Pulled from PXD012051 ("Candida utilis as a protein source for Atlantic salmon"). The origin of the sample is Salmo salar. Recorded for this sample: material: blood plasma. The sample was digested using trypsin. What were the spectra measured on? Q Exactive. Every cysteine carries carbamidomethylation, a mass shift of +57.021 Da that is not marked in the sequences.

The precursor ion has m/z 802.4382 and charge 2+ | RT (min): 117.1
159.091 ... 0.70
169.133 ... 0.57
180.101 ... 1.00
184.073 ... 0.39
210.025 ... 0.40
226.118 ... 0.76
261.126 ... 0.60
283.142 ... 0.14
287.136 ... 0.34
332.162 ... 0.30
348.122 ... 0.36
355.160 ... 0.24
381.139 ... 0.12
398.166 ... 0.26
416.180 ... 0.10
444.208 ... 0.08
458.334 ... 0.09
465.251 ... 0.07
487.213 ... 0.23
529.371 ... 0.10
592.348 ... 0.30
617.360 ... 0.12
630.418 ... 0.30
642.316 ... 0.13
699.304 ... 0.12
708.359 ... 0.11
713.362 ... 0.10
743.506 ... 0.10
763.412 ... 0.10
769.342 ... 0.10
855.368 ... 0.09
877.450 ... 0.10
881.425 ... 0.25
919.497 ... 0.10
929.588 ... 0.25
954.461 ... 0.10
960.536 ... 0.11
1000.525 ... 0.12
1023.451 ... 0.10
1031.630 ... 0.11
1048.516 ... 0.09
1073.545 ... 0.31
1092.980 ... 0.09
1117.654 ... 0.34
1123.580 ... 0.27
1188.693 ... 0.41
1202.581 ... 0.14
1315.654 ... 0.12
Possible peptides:
#1 (carb)-DKEASTWLTALVVK	0.50
#2 DK(carb)EASTWLTALVVK	0.30
From protein: Complement C5 isoform X1 (c5, A0A1S3PRG9)
Location: 1087-1100
Organism: Salmo salar
Fragment assignments, taking the likeliest candidate: [(458.334, "y4"), (529.371, "y5 +A"), (630.418, "y6 +T"), (743.506, "y7 +L"), (929.588, "y8 +W"), (1117.654, "y10 +ST"), (1188.693, "y11 +A"), (287.136, "b2 +(carb)-DK"), (416.180, "b3 +E"), (487.213, "b4 +A"), (398.166, "b3-H2O"), (159.091, "immonium W")]